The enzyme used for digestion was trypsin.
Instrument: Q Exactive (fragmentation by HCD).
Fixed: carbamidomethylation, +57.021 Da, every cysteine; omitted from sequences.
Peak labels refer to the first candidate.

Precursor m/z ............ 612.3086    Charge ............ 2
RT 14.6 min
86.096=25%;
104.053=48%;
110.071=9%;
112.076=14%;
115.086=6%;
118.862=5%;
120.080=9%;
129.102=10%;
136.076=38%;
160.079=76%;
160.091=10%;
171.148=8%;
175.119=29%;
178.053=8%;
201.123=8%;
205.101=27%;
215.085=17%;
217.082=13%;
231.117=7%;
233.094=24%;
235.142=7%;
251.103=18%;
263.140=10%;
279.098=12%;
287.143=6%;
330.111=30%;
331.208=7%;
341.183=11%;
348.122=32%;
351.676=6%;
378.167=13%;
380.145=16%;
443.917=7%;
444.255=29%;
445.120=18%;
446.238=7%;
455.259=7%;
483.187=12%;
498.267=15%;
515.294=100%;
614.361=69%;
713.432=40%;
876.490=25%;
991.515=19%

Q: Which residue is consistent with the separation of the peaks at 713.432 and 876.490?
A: The gap amounts to 163.058; the matching residue is tyrosine (Y) at residue mass 163.063.

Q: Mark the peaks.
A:
175.12 y1 +R
331.21 y3 +GV
515.29 y5 +PS
614.36 y6 +V
713.43 y7 +V
876.49 y8 +Y
991.52 y9 +D
233.09 b2 +MT
348.12 b3 +D
498.27 y5-NH3
215.09 b2-H2O
330.11 b3-H2O
205.10 a2
217.08 TD internal
235.14 YV-CO internal
251.10 DY-CO internal
263.14 YV internal
279.10 DY internal
341.18 VPSG internal
378.17 DYV internal
380.15 TDY internal
104.05 Imm-M
136.08 Imm-Y

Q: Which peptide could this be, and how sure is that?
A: MTDYVVPSGVR
ID confidence: 0.99

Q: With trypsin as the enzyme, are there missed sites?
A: None.